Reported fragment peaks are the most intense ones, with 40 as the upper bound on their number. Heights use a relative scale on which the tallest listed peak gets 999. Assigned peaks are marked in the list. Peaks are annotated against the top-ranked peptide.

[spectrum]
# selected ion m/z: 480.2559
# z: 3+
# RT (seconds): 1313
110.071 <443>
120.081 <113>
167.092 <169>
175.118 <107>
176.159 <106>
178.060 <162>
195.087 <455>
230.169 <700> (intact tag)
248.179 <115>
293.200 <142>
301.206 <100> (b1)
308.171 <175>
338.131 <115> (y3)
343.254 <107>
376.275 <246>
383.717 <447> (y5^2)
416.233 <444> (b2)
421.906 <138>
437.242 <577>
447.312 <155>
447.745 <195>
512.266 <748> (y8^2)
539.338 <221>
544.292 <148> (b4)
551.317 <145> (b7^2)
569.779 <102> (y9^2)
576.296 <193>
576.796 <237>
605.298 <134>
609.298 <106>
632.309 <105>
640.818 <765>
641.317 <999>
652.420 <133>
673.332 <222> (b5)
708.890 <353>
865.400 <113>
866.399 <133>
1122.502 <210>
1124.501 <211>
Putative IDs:
* (tmt)-ADGAEAK(tmt)PAE with a sodium ion in place of a proton (+21.982 Da); the site is not settled (90%)
Measured neutral mass: 1437.746 Da

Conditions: Derived from Homo sapiens. Proteins were cut into peptides with trypsin. The spectra come from Q Exactive, and fragmentation was by HCD.